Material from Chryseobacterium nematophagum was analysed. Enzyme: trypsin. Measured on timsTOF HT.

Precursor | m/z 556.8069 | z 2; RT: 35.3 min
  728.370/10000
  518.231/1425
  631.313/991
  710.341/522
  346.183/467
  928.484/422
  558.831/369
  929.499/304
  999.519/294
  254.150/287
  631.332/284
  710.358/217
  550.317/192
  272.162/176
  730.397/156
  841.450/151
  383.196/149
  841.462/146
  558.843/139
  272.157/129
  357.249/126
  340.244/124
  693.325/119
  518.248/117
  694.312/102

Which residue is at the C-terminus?
That is arginine (R).

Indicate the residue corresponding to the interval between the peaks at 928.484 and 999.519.
The distance between the peaks is 71.035, which fits the residue mass of alanine (A), 71.037.

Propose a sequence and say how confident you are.
1) LASIPIGDNGR, high

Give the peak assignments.
y3: 346.183
y5: 518.231
y6: 631.313
y7: 728.370
y8: 841.450
y9: 928.484
y10: 999.519
b3: 272.162
y7-H2O: 710.358
b3-H2O: 254.150

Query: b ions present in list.
b3.

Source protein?
Thiol-activated cytolysin (D1631_01225, A0A3M7TBS8), residues 107 to 117 (other genes whose proteins hold it: 1).